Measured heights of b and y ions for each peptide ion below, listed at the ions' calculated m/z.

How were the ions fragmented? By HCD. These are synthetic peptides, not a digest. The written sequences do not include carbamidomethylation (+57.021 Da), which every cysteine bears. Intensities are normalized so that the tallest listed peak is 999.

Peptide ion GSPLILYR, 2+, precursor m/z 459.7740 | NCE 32
774.487 <298> y6,
677.434 <539> y5,
564.350 <999> y4,
468.282 <9> b5,
451.266 <412> y3,
387.747 <365> y6(2+),
355.198 <32> b4,
338.182 <108> y2,
242.114 <24> b3,
175.119 <78> y1,
145.061 <56> b2

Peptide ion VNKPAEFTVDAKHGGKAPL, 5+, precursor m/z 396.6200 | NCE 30
993.548 <36> y10,
807.484 <17> y8,
786.414 <30> b7,
679.389 <184> y7,
670.870 <25> y13(2+),
639.346 <70> b6,
597.336 <159> y12(2+),
546.812 <210> y11(2+),
546.626 <21> y16(3+),
542.330 <88> y6,
497.277 <381> y10(2+),
485.308 <24> y5,
447.582 <26> y13(3+),
439.764 <143> y9(2+),
404.245 <62> y8(2+),
398.559 <14> y12(3+),
364.877 <27> y11(3+),
340.198 <189> y7(2+),
331.854 <18> y10(3+),
320.177 <16> b6(2+),
300.192 <116> y3,
293.512 <149> y9(3+),
229.155 <999> y2,
214.119 <38> b2,
132.102 <121> y1

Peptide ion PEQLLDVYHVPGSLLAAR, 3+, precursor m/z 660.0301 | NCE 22
1194.615 <26> b10,
958.488 <21> b8,
941.015 <140> y17(2+),
883.536 <46> y9,
876.494 <350> y16(2+),
812.464 <149> y15(2+),
784.468 <866> y8,
755.922 <155> y14(2+),
699.380 <111> y13(2+),
696.356 <60> b6,
687.415 <14> y7,
646.338 <15> b11(2+),
641.867 <119> y12(2+),
597.811 <999> b10(2+),
592.333 <17> y11(2+),
581.329 <23> b5,
548.277 <581> b9(2+),
510.801 <26> y10(2+),
468.245 <49> b4,
392.737 <84> y8(2+),
355.161 <84> b3,
227.103 <136> b2

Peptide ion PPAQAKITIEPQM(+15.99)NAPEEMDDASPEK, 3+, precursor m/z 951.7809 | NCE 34
1432.590 <109> y13,
1318.547 <179> y12,
1247.510 <999> y11,
1150.457 <140> y10,
1049.599 <634> b10,
1021.414 <107> y9,
920.556 <144> b9,
892.372 <87> y8,
807.472 <135> b8,
761.331 <97> y7,
706.425 <130> b7,
646.304 <128> y6,
637.859 <76> b12(2+),
624.258 <117> y11(2+),
593.341 <333> b6,
531.277 <199> y5,
465.246 <128> b5,
460.240 <194> y4,
394.208 <158> b4,
373.208 <539> y3,
266.150 <96> b3,
147.113 <142> y1

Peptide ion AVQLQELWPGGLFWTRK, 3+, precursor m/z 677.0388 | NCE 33
1489.795 <23> y12,
1360.752 <33> y11,
1247.668 <134> y10,
1061.589 <999> y9,
968.520 <7> b8,
964.536 <159> y8,
930.002 <22> y15(2+),
907.515 <59> y7,
865.972 <52> y14(2+),
850.493 <29> y6,
809.430 <54> y13(2+),
745.401 <55> y12(2+),
737.409 <175> y5,
680.880 <39> y11(2+),
669.357 <33> b6,
624.338 <178> y10(2+),
590.341 <123> y4,
531.298 <578> y9(2+),
482.772 <29> y8(2+),
454.261 <8> y7(2+),
412.255 <62> b4,
404.262 <66> y3,
369.208 <44> y5(2+),
303.214 <27> y2,
299.171 <430> b3,
295.674 <5> y4(2+),
171.113 <241> b2,
147.113 <10> y1

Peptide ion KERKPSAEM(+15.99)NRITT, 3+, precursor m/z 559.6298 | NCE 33
951.456 <100> y8,
926.505 <60> b8,
880.419 <213> y7,
797.463 <97> b7,
779.412 <281> b13(2+),
774.894 <771> y13(2+),
751.377 <404> y6,
728.888 <228> b12(2+),
710.372 <276> y12(2+),
672.346 <336> b11(2+),
632.322 <145> y11(2+),
604.341 <495> y5,
594.296 <92> b10(2+),
568.274 <176> y10(2+),
537.274 <190> b9(2+),
490.298 <129> y4,
463.756 <999> b8(2+),
414.246 <84> b3,
399.235 <571> b7(2+),
363.716 <267> b6(2+),
320.200 <136> b5(2+),
271.674 <79> b4(2+),
221.113 <394> y2,
120.066 <519> y1

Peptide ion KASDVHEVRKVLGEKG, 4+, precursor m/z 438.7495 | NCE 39
1114.658 <100> y10,
985.615 <78> y9,
733.410 <139> y13(2+),
730.446 <62> y7,
675.896 <128> y12(2+),
626.362 <297> y11(2+),
557.833 <322> y10(2+),
518.286 <118> y14(3+),
503.282 <299> y5,
501.267 <114> b5,
493.311 <196> y9(2+),
450.933 <68> y12(3+),
443.777 <55> y8(2+),
417.910 <314> y11(3+),
402.198 <342> b4,
390.198 <254> y4,
384.188 <117> b7(2+),
333.177 <118> y3,
287.171 <91> b3,
204.134 <999> y2,
200.139 <139> b2

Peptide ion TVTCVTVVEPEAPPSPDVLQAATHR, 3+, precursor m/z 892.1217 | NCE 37
1685.861 <53> y16,
1459.765 <58> y14,
1388.728 <343> y13,
1291.675 <292> y12,
1194.623 <116> y11,
1107.591 <259> y10,
1010.538 <40> y9,
895.511 <153> y8,
860.455 <15> b8,
843.434 <46> y16(2+),
796.442 <129> y7,
761.386 <23> b7,
730.386 <28> y14(2+),
694.868 <999> y13(2+),
683.358 <94> y6,
662.318 <23> b6,
646.341 <94> y12(2+),
597.815 <39> y11(2+),
561.270 <51> b5,
555.300 <112> y5,
554.299 <120> y10(2+),
484.263 <50> y4,
462.202 <77> b4,
448.259 <15> y8(2+),
413.226 <44> y3,
302.171 <58> b3,
201.123 <305> b2,
175.119 <142> y1

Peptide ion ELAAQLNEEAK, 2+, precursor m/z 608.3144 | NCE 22
1086.579 <6> y10,
1069.516 <24> b10,
998.479 <25> b9,
973.495 <780> y9,
902.458 <598> y8,
869.436 <17> b8,
831.421 <780> y7,
740.394 <13> b7,
703.362 <999> y6,
626.351 <84> b6,
590.278 <727> y5,
543.793 <86> y10(2+),
513.267 <116> b5,
487.251 <443> y9(2+),
476.235 <137> y4,
451.733 <295> y8(2+),
416.214 <186> y7(2+),
385.208 <158> b4,
347.193 <107> y3,
314.171 <323> b3,
243.134 <580> b2,
218.150 <174> y2,
147.113 <127> y1

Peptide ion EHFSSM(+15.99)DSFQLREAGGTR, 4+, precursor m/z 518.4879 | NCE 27
850.304 <44> b7,
742.352 <28> y13(2+),
735.277 <46> b6,
668.834 <688> y12(2+),
611.320 <456> y11(2+),
588.241 <67> b5,
567.804 <999> y10(2+),
501.209 <34> b4,
494.270 <654> y9(2+),
469.171 <40> b8(2+),
461.247 <47> y5,
430.241 <217> y8(2+),
425.655 <50> b7(2+),
414.177 <141> b3,
390.210 <124> y4,
373.699 <36> y7(2+),
368.142 <24> b6(2+),
267.109 <79> b2,
175.119 <34> y1

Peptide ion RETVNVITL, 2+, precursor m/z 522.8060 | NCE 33
913.510 <107> b8,
812.462 <556> b7,
699.378 <999> b6,
600.310 <614> b5,
486.267 <68> b4,
457.259 <330> b8(2+),
387.199 <29> b3,
350.193 <36> b6(2+),
300.659 <56> b5(2+),
286.151 <46> b2,
243.637 <14> b4(2+),
233.150 <525> y2,
132.102 <452> y1

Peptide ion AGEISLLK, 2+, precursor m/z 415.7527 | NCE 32
759.461 <999> y7,
702.440 <427> y6,
573.397 <825> y5,
460.313 <983> y4,
373.281 <290> y3,
371.193 <19> b4,
287.202 <20> y5(2+),
260.197 <815> y2,
258.108 <426> b3,
230.660 <14> y4(2+),
147.113 <601> y1,
129.066 <794> b2

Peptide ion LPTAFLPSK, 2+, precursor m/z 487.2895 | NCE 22
860.488 <85> y8,
827.466 <9> b8,
763.435 <250> y7,
740.434 <4> b7,
662.387 <72> y6,
643.381 <30> b6,
591.350 <85> y5,
530.297 <22> b5,
444.282 <30> y4,
430.747 <999> y8(2+),
383.229 <28> b4,
382.221 <50> y7(2+),
331.697 <2> y6(2+),
331.198 <64> y3,
312.192 <30> b3,
296.179 <1> y5(2+),
234.145 <7> y2,
211.144 <117> b2,
147.113 <11> y1